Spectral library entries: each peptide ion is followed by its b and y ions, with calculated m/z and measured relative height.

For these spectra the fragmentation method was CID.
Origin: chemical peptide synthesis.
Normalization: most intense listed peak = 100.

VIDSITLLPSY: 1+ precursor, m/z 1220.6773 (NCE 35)
(479.250 | 3) (y4)
(528.303 | 4) (b5)
(592.334 | 2) (y5)
(629.350 | 4) (b6)
(693.382 | 2) (y6)
(742.435 | 41) (b7)
(855.519 | 100) (b8)
(952.571 | 2) (b9)
(1039.603 | 30) (b10)

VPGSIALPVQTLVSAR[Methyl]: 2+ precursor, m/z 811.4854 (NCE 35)
(347.204 | 1) (y3)
(446.272 | 1) (y4)
(454.266 | 3) (b5)
(525.303 | 6) (b6)
(638.387 | 17) (b7)
(660.404 | 2) (y6)
(761.951 | 10) (y15^2+)
(788.462 | 3) (y7)
(887.531 | 1) (y8)
(984.584 | 100) (y9)
(1097.668 | 18) (y10)
(1168.705 | 23) (y11)
(1275.767 | 1) (b13)
(1281.789 | 4) (y12)
(1425.842 | 2) (y14)

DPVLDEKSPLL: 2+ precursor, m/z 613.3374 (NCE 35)
(213.087 | 5) (b2)
(245.186 | 3) (y2)
(312.155 | 47) (b3)
(342.239 | 18) (y3)
(343.708 | 3) (y6^2+)
(425.239 | 42) (b4)
(429.271 | 9) (y4)
(442.722 | 3) (b8^2+)
(457.763 | 2) (y8^2+)
(491.248 | 39) (b9^2+)
(507.298 | 11) (y9^2+)
(540.266 | 21) (b5)
(547.790 | 67) (b10^2+)
(555.824 | 12) (y10^2+)
(557.366 | 19) (y5)
(669.309 | 17) (b6)
(686.408 | 25) (y6)
(797.404 | 11) (b7)
(801.435 | 100) (y7)
(884.436 | 34) (b8)
(914.519 | 70) (y8)
(981.489 | 3) (b9)
(1013.588 | 7) (y9)
(1094.573 | 26) (b10)

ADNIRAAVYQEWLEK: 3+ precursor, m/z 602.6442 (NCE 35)
(187.071 | 3) (b2)
(276.155 | 14) (y2)
(285.653 | 2) (b5^2+)
(301.114 | 3) (b3)
(321.172 | 2) (b6^2+)
(356.690 | 20) (b7^2+)
(389.239 | 18) (y3)
(406.225 | 46) (b8^2+)
(414.198 | 3) (b4)
(416.714 | 13) (y6^2+)
(487.756 | 66) (b9^2+)
(498.245 | 68) (y7^2+)
(547.779 | 15) (y8^2+)
(551.786 | 67) (b10^2+)
(570.299 | 12) (b5)
(575.319 | 37) (y4)
(583.298 | 1) (y9^2+)
(616.307 | 22) (b11^2+)
(618.817 | 1) (y10^2+)
(641.337 | 6) (b6)
(696.867 | 21) (y11^2+)
(704.361 | 75) (y5)
(709.347 | 12) (b12^2+)
(712.374 | 33) (b7)
(753.409 | 7) (y12^2+)
(765.889 | 43) (b13^2+)
(810.431 | 56) (y13^2+)
(811.442 | 100) (b8)
(830.410 | 64) (b14^2+)
(832.420 | 67) (y6)
(867.944 | 6) (y14^2+)
(974.505 | 13) (b9)
(995.483 | 56) (y7)
(1094.552 | 13) (y8)
(1102.564 | 2) (b10)

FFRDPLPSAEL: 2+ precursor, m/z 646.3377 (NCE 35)
(261.145 | 3) (y2)
(295.144 | 5) (b2)
(332.182 | 2) (y3)
(419.214 | 2) (y4)
(437.235 | 2) (b7^2+)
(451.245 | 6) (b3)
(480.751 | 2) (b8^2+)
(499.269 | 10) (y9^2+)
(516.266 | 100) (y5)
(566.272 | 22) (b4)
(572.803 | 3) (y10^2+)
(580.790 | 96) (b10^2+)
(629.350 | 9) (y6)
(663.325 | 1) (b5)
(726.403 | 6) (y7)
(776.409 | 93) (b6)
(841.430 | 5) (y8)
(873.462 | 5) (b7)
(960.494 | 5) (b8)
(997.531 | 9) (y9)
(1031.531 | 18) (b9)
(1144.600 | 2) (y10)
(1160.573 | 2) (b10)

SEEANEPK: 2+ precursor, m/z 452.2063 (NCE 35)
(217.082 | 45) (b2)
(244.166 | 16) (y2)
(344.169 | 1) (y6^2+)
(346.124 | 10) (b3)
(373.208 | 5) (y3)
(408.690 | 2) (y7^2+)
(417.162 | 5) (b4)
(487.251 | 10) (y4)
(531.205 | 3) (b5)
(558.288 | 23) (y5)
(660.247 | 8) (b6)
(687.331 | 100) (y6)

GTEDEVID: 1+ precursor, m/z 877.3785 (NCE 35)
(346.197 | 1) (y3)
(403.146 | 2) (b4)
(532.189 | 6) (b5)
(590.267 | 1) (y5)
(631.257 | 62) (b6)
(719.309 | 2) (y6)
(744.341 | 100) (b7)